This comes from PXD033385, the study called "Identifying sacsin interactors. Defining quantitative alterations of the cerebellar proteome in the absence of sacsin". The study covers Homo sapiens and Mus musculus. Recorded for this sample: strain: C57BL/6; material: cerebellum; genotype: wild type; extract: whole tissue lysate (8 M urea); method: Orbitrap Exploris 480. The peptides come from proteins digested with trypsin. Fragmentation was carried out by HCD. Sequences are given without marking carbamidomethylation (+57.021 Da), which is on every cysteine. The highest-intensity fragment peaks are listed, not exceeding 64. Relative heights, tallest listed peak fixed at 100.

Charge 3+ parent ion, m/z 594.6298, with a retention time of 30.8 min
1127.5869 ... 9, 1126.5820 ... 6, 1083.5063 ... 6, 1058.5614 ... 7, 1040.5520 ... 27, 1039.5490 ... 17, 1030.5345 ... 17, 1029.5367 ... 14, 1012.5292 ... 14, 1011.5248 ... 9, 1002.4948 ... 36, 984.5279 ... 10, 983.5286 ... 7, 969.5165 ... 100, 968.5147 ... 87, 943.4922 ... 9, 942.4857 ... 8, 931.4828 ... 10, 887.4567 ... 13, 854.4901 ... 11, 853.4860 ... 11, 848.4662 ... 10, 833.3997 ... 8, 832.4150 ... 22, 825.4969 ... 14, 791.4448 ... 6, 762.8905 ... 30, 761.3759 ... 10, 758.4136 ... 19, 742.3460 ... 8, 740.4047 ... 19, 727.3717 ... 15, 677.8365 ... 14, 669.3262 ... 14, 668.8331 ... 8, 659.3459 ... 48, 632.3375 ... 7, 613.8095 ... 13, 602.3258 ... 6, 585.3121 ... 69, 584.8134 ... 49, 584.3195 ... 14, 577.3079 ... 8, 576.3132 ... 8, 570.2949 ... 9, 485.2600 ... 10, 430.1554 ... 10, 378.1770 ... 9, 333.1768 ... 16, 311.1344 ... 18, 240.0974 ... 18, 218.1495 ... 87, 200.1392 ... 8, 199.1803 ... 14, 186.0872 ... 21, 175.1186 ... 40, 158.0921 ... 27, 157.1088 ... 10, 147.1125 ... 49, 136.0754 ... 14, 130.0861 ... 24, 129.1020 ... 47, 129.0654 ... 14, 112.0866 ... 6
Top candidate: EQAVQSHAVAEEEARK
Certainty: almost certain, 98%
Next best: n/a
Precursor mass error: -1.6 ppm | Share of listed intensity explained: 24% | Observed mass: 1780.868 Da | Specificity: one end was not made by the enzyme
Peaks accounted for: y1 147.1125; y5 632.3375; y6 761.3759; y7 832.4150; y8 931.4828; y10++ 570.2949; y11++ 613.8095; y12++ 677.8365; y13++ 727.3717; y14++ 762.8905; y1-H2O 129.1020; y1-NH3 130.0861; y12-H2O++ 668.8331; y12-NH3++ 669.3262; b2-H2O 240.0974; b3-H2O 311.1344; immonium R-NH3 112.0866